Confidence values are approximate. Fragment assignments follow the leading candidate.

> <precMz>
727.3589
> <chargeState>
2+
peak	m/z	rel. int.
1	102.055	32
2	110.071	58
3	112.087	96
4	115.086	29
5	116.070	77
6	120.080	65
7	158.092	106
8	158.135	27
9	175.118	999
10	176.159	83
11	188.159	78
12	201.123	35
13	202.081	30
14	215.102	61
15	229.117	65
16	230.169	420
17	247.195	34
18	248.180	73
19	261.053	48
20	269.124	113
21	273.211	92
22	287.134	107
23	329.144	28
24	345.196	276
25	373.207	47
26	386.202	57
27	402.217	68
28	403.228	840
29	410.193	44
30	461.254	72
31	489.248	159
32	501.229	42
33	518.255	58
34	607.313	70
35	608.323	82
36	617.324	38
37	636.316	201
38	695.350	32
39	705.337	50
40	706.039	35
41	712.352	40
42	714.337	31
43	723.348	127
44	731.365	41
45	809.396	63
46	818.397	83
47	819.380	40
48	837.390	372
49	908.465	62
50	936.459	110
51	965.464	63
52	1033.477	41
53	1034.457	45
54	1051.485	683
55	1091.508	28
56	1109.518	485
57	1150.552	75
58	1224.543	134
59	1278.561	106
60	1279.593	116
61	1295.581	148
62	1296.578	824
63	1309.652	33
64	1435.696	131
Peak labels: y(1)+ +R 175.12; y(3)+ +VE 403.23; y(4)+ +D 518.26; y(5)+ +V 617.32; y(6)+ +N 731.37; y(7)+ +S 818.40; y(8)+ +F 965.46; y(10)+ +GS 1109.52; b(1)+ +[TMT6plex]-D 345.20; b(2)+ +G 402.22; b(3)+ +S 489.25; b(4)+ +F 636.32; b(5)+ +S 723.35; b(6)+ +N 837.39; b(7)+ +V 936.46; b(8)+ +D 1051.49; b(9)+ +V 1150.55; b(10)+ +E 1279.59; y(1)-NH3+ 158.09; y(2)-NH3+ 287.13; y(3)-NH3+ 386.20; y(4)-NH3+ 501.23; y(6)-NH3+ 714.34; y(10)-H2O+ 1091.51; b(5)-H2O+ 705.34; b(6)-H2O+ 819.38; b(8)-H2O+ 1033.48; b(8)-NH3+ 1034.46; a(3)+ 461.25; a(4)+ 608.32; a(5)+ 695.35; a(6)+ 809.40; a(7)+ 908.47; internal VE-CO 201.12; internal SN 202.08; internal VD 215.10; internal VE 229.12; internal NVD 329.14; immonium E 102.06; immonium R-NH3 112.09; immonium F 120.08; tag ion 230.17
First choice: [TMT6plex]-DGSFSNVDVER, probability 0.99
Mods: a TMT 6/10/11-plex tag on the N-terminus
Calculated mass: 1452.7048 Da
Precursor mass error: -1.1 ppm
Explained intensity: 74%
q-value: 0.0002
Observed mass: 1452.703 Da
Residues whose order the peaks leave open: none

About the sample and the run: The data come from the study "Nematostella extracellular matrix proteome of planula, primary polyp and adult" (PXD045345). Organism: Nematostella vectensis. Sample details: material: decellularized mesoglea (extracellular matrix). enzyme=trypsin. Mass spectrometer: Q Exactive.